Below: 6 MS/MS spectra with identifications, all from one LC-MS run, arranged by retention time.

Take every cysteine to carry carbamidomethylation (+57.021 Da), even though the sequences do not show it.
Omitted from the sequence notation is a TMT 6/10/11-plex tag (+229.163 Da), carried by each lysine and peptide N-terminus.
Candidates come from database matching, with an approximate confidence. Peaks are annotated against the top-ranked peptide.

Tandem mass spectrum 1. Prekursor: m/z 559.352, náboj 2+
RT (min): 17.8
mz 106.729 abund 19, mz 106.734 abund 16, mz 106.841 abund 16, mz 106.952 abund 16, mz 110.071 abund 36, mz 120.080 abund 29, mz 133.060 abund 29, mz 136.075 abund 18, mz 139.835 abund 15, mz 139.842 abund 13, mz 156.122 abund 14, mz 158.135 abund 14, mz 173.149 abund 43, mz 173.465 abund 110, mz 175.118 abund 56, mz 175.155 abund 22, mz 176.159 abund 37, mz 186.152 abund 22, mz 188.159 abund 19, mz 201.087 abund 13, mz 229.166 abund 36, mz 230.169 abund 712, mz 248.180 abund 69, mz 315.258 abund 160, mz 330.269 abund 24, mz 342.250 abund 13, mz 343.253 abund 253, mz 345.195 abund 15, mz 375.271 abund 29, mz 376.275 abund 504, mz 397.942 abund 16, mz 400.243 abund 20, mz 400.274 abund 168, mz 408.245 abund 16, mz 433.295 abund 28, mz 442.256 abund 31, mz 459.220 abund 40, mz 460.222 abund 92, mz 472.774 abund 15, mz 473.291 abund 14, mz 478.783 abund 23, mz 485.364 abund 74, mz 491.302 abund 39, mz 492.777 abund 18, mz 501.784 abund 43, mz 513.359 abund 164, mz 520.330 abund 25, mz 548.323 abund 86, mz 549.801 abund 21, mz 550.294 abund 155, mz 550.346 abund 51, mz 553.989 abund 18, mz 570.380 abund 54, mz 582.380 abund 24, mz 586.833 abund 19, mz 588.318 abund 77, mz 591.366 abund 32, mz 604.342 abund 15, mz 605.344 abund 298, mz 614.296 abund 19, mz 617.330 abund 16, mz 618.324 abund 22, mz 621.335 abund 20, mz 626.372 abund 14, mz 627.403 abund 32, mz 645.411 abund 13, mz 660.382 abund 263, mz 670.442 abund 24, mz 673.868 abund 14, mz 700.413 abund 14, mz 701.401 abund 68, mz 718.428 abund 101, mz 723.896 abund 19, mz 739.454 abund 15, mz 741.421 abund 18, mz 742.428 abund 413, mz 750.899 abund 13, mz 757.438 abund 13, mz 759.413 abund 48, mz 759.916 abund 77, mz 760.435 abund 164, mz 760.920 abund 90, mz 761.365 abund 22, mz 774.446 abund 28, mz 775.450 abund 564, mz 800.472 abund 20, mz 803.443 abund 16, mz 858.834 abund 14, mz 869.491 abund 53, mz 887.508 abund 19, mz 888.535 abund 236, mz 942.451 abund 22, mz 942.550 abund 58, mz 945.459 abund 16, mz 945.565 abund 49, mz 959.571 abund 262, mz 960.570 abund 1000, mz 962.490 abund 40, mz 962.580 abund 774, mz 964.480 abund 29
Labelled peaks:
ion	m/z
cleaved tag	230.169
a1	315.258
b1	343.253
y1	376.275
b2	400.274
y2-18	473.291
a3	485.364
y2	491.302
b3	513.359
y3	548.323
prec-18^2+	550.346
b4	570.380
y4-17	588.318
y4	605.344
b5	627.403
y5-18	700.413
y5-17	701.401
y5	718.428
b6	742.428
y6-18	757.438
y6	775.450
Suggested sequence: LGLGGDK (secure)
Monoisotopic mass: 1116.6909 Da
Share of listed intensity explained: 44%
Bonds covered: 6 of 6
From protein: ubiquitinyl hydrolase 1 (CTHT_0061210, G0SF90)
Neutral mass: 1116.689 Da

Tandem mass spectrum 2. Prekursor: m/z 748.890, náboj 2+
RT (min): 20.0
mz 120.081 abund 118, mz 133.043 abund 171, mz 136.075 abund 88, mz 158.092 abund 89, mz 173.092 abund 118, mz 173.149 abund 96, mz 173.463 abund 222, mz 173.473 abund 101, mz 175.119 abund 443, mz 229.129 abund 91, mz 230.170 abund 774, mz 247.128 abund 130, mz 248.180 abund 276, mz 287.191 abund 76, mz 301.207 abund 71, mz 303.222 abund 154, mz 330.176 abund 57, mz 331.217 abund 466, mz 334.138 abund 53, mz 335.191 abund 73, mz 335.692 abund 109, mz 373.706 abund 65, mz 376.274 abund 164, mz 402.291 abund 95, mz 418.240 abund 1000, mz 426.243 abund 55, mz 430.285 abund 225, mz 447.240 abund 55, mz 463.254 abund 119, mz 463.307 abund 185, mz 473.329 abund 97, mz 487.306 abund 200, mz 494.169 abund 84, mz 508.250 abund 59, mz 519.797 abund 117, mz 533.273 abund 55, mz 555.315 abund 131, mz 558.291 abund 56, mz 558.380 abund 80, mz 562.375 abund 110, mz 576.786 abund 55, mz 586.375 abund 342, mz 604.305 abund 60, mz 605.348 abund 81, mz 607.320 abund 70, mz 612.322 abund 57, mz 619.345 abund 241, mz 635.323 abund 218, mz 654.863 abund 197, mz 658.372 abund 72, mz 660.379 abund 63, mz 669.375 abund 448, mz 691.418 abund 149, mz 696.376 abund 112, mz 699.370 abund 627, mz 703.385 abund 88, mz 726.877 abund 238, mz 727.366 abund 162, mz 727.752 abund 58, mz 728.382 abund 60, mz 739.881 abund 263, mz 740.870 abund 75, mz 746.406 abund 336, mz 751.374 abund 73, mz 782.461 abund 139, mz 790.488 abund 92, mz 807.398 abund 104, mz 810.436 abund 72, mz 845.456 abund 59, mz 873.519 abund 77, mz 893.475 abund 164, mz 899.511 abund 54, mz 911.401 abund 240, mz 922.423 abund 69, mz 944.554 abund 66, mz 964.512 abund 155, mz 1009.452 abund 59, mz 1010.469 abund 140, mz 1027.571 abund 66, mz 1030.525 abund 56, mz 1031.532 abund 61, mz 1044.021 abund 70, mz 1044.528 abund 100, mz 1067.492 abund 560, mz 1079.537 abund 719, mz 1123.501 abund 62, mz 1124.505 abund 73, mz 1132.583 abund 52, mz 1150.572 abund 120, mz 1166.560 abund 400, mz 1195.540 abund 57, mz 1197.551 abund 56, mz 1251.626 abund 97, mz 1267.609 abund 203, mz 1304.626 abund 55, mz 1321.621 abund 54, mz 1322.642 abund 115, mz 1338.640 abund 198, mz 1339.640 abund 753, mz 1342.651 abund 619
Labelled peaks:
ion	m/z
Imm-F	120.081
Imm-C(cam)	133.043
y1-17	158.092
AT internal	173.092
y1	175.119
y2-17	229.129
cleaved tag	230.170
a1	303.222
y3-17	330.176
b1	331.217
FAD internal	334.138
a2	402.291
y4	418.240
b2	430.285
b3	487.306
CFAD internal	494.169
a4	558.380
b4	586.375
y6	604.305
prec-18^2+	739.881
b5	746.406
y7	751.374
b6	893.475
y8	911.401
b7	964.512
y9	1010.469
y10	1067.492
b8	1079.537
b9	1150.572
y11	1166.560
b10	1251.626
Suggested sequence: TVGVCFADATAR (secure)
Monoisotopic mass: 1495.7656 Da
Share of listed intensity explained: 47%
Bonds covered: 11 of 11
From protein: DNA mismatch repair protein msh2-like protein (CTHT_0016610, G0S2B1)
Neutral mass: 1495.765 Da

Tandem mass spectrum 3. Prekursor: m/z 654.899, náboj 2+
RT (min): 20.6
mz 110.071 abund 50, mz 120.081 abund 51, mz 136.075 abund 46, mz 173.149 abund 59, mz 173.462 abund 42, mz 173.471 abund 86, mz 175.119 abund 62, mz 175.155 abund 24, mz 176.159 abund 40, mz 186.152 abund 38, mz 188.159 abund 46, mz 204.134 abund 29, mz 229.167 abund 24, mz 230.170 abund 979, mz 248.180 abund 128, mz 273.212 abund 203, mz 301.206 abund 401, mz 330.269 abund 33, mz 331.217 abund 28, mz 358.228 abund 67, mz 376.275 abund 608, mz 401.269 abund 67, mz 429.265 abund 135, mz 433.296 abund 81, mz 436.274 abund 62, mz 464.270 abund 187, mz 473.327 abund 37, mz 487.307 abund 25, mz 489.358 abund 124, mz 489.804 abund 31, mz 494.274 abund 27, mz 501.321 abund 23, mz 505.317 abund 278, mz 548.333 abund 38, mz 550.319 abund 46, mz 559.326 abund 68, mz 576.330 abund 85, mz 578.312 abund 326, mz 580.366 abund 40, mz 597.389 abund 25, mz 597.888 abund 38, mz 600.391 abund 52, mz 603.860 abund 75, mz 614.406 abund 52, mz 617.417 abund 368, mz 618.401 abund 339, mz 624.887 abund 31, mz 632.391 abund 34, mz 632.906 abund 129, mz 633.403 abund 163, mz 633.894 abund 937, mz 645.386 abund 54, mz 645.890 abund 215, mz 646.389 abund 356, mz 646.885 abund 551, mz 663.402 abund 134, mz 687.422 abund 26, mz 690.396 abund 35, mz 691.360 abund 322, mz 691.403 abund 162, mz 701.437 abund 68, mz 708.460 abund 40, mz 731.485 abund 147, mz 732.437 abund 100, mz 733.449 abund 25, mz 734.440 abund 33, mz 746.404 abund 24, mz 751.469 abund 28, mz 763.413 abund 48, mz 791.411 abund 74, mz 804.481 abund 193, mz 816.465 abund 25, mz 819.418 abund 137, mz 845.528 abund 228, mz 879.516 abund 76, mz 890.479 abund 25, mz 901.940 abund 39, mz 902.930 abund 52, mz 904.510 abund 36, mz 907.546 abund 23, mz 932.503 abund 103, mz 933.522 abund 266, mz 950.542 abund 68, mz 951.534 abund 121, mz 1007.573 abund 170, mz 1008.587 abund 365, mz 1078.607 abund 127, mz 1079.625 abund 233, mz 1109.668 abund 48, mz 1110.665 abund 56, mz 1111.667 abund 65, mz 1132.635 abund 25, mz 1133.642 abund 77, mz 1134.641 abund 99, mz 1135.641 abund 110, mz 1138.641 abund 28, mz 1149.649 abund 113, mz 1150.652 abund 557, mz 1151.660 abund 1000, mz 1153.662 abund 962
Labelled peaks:
ion	m/z
Imm-Y	136.075
cleaved tag	230.170
a1	273.212
b1	301.206
y1	376.275
a2	436.274
b2	464.270
y2-18	487.307
y2	505.317
a3	550.319
b3	578.312
y3-18	600.391
y3	618.401
prec-18^2+	645.890
prec-17^2+	646.389
prec-17^2+ iso1	646.885
y4	731.485
b5	804.481
y5	845.528
b6	933.522
y6	1008.587
Suggested sequence: AYNIIEK (secure)
Monoisotopic mass: 1307.7855 Da
Share of listed intensity explained: 40%
Bonds covered: 6 of 6
From protein: Importin subunit alpha (CTHT_0052900, G0SDT2)
Neutral mass: 1307.783 Da

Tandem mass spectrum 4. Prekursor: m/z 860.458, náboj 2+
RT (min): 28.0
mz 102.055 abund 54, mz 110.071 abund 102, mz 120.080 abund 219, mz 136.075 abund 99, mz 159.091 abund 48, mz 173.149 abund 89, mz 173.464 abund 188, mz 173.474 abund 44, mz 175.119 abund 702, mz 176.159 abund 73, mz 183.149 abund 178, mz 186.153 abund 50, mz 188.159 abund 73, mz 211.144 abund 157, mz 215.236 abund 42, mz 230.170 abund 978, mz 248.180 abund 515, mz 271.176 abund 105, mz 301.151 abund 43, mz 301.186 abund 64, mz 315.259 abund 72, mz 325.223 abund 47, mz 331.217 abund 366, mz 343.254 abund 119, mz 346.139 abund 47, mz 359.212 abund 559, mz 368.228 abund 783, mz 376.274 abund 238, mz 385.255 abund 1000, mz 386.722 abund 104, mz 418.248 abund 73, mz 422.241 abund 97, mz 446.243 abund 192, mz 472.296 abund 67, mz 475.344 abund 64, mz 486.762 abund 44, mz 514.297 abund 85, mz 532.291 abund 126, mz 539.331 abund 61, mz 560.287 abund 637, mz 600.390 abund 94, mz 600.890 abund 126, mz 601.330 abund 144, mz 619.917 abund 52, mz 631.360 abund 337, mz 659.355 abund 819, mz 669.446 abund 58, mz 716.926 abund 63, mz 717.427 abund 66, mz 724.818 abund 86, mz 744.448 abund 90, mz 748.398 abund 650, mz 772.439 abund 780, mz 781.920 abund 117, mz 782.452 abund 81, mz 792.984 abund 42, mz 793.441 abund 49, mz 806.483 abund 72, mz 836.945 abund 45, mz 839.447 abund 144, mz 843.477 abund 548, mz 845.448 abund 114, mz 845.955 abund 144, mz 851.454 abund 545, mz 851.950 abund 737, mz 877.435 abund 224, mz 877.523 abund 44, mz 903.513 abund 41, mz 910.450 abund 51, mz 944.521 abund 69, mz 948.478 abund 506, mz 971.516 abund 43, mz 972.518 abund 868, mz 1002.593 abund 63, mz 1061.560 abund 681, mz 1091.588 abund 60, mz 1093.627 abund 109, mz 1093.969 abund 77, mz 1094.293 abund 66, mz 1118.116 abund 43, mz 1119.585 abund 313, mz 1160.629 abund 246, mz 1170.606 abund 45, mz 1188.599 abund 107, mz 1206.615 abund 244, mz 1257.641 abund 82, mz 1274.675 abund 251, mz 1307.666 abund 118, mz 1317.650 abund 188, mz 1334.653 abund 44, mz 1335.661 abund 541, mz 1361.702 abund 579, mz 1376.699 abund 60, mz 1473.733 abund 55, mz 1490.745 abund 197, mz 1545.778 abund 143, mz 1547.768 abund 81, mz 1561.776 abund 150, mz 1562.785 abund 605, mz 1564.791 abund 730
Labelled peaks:
ion	m/z
Imm-E	102.055
Imm-F	120.080
y1	175.119
PI-28 internal	183.149
PI internal	211.144
cleaved tag	230.170
y2-17	271.176
SNV internal	301.151
a1	331.217
b1	359.212
y3-17	368.228
y3	385.255
a2	418.248
b2	446.243
y4	514.297
a3	532.291
b3	560.287
y5	601.330
a4	631.360
b4	659.355
a5	744.448
y6	748.398
b5	772.439
b6	843.477
prec-18^2+	851.454
prec-17^2+	851.950
y7	877.435
a7	944.521
y8	948.478
b7	972.518
y9	1061.560
a8	1091.588
b8	1119.585
y10	1160.629
b9-18	1188.599
b9	1206.615
y11-17	1257.641
y11	1274.675
a10	1307.666
b10-18	1317.650
b10	1335.661
y12	1361.702
Suggested sequence: ESNVLAEFSEPIR (secure)
Monoisotopic mass: 1718.9042 Da
Share of listed intensity explained: 72%
Bonds covered: 11 of 12
From protein: Nucleoporin NUP145 (NUP145, G0SAK3)
Neutral mass: 1718.901 Da

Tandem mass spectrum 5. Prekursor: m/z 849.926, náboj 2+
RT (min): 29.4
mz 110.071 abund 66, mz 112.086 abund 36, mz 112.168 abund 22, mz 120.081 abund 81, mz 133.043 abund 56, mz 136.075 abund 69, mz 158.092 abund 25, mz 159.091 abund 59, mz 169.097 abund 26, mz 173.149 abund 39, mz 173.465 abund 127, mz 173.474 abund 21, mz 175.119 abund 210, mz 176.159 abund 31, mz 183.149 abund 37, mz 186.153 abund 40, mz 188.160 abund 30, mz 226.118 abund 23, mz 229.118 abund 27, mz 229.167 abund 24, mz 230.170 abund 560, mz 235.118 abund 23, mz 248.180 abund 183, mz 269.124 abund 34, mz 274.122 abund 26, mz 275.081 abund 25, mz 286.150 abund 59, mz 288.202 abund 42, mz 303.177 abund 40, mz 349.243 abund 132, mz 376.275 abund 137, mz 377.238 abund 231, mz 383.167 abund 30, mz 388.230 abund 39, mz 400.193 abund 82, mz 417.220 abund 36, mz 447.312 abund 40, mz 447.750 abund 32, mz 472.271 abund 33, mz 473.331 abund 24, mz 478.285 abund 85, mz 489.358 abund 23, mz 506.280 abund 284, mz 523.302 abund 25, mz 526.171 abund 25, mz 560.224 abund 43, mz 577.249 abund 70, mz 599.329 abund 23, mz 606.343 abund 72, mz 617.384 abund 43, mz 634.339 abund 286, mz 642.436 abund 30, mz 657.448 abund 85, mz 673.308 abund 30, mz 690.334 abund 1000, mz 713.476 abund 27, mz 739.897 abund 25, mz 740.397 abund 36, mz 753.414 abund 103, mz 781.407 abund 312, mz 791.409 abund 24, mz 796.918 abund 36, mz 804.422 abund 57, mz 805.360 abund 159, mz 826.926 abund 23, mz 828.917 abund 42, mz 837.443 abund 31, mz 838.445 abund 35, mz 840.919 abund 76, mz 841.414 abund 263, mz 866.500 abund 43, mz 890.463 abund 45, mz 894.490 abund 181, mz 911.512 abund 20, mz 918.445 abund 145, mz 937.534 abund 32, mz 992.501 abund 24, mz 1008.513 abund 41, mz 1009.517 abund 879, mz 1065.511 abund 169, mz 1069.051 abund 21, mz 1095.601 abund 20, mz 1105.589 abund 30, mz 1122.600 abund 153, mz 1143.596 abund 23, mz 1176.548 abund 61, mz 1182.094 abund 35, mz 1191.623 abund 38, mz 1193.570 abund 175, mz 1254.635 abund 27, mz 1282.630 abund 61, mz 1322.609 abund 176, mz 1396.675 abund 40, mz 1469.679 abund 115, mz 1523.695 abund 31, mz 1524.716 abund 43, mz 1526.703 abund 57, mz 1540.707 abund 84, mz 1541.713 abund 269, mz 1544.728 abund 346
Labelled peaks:
ion	m/z
Imm-R-17	112.086
Imm-F	120.081
Imm-C(cam)	133.043
y1-17	158.092
y1	175.119
ID internal	229.118
cleaved tag	230.170
LC internal	274.122
CN internal	275.081
y2-17	286.150
y2	303.177
a1	349.243
b1	377.238
y3-17	400.193
y3	417.220
a2	478.285
b2	506.280
y4-17	560.224
y4	577.249
a3	606.343
b3	634.339
y5-17	673.308
y5	690.334
a4	753.414
b4	781.407
y6	805.360
prec-18^2+	840.919
prec-17^2+	841.414
a5	866.500
b5	894.490
y7	918.445
b6	1009.517
y8	1065.511
b7	1122.600
y9-17	1176.548
y9	1193.570
a8	1254.635
b8	1282.630
y10	1322.609
b9	1396.675
Suggested sequence: FEQFIDLCNQR (secure)
Monoisotopic mass: 1697.8398 Da
Share of listed intensity explained: 68%
Bonds covered: 10 of 10
From protein: FAR1 domain-containing protein (CTHT_0038960, G0S3U9)
Neutral mass: 1697.837 Da

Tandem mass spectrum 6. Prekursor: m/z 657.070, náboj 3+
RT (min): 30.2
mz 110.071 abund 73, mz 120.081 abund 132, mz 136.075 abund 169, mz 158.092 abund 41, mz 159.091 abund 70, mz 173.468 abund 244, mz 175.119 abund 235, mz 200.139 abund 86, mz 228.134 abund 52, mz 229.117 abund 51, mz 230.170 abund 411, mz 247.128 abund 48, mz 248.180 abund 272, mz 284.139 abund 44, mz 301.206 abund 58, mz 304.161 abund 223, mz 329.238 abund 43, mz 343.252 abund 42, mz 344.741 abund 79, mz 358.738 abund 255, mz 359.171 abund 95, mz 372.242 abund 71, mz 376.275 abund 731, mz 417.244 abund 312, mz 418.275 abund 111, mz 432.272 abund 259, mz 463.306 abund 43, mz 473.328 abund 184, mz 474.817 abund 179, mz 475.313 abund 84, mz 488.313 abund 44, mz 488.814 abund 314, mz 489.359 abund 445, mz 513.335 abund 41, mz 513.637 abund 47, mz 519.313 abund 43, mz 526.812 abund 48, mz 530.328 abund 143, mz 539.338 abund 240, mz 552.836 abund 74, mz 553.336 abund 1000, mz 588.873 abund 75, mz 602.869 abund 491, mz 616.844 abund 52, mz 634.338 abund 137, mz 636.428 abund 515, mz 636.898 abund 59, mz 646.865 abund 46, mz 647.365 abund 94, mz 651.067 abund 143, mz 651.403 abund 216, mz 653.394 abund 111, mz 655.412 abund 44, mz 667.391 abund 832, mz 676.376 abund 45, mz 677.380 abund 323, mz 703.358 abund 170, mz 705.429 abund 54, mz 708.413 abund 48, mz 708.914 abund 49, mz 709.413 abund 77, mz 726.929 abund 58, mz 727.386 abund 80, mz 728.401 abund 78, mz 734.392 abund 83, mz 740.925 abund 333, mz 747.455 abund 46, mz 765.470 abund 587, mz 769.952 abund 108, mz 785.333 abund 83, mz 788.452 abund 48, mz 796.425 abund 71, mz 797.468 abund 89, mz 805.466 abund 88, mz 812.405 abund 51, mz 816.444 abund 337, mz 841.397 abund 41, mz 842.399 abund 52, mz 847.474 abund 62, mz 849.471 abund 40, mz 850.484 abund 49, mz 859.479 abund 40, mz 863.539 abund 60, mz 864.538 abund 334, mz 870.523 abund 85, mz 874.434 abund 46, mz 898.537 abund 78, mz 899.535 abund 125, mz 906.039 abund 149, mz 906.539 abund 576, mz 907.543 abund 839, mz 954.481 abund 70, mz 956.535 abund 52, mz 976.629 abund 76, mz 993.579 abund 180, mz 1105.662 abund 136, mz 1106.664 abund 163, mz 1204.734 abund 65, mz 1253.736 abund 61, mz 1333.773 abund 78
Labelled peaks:
ion	m/z
Imm-F	120.081
EV internal	229.117
cleaved tag	230.170
b2^2+	358.738
y1	376.275
b3^2+	432.272
b4^2+	488.814
y2	489.359
b5^2+	553.336
b6^2+	602.869
y3	636.428
prec-18^3+	651.067
prec-18^3+ iso1	651.403
b7^2+	667.391
b8^2+	740.925
y4-18	747.455
y4	765.470
b9^2+	797.468
b3	863.539
y5	864.538
b4	976.629
y6	993.579
b5	1105.662
y7	1106.664
b6	1204.734
y8	1253.736
b7	1333.773
Suggested sequence: KEFLEVEFLK (secure)
Monoisotopic mass: 1968.1904 Da
Share of listed intensity explained: 49%
Bonds covered: 8 of 9
From protein: Sec39 domain-containing protein (CTHT_0065010, G0SG47)
Neutral mass: 1968.188 Da

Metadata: The material is from Thermochaetoides thermophila. Experimental condition: strain: CGMCC 3.17990; material: mycelium; medium: CCM medium; time: 3 days growth; temperature: 30, 50 and 55 °C mixed in one TMT set; fraction: 9. The digesting enzyme was trypsin. Acquisition details: instrument Q Exactive Plus, fragmentation HCD.